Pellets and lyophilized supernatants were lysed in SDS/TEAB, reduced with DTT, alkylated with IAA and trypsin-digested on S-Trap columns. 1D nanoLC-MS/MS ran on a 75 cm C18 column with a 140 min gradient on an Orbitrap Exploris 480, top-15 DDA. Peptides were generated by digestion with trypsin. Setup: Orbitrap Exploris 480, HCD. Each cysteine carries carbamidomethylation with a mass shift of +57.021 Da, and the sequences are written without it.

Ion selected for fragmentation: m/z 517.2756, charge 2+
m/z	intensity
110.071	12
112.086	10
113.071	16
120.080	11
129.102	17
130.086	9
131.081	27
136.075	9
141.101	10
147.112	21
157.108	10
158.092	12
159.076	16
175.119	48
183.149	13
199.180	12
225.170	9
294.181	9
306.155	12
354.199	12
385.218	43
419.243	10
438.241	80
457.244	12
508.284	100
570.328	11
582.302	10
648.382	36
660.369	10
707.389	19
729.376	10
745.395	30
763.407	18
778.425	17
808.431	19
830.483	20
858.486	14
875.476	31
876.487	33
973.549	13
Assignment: GTPAHIYFK, confident
PTMs: none
Mass error: -2.5 ppm
Bonds covered: 7 of 8
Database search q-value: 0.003
Peptide ends: one end was not made by the enzyme
Order not shown by the fragments: G1-T2
Assignments:
147.11 y1
294.18 y2
457.24 y3
570.33 y4
707.39 y5
354.20 y5(2+)
778.43 y6
875.48 y7
438.24 y7(2+)
159.08 b2
129.10 y1-H2O
130.09 y1-NH3
131.08 a2
306.16 internal-PAH
419.24 internal-PAHI
582.30 internal-PAHIY
729.38 internal-PAHIYF
110.07 H immonium
120.08 F immonium
136.08 Y immonium
876.49 y7+i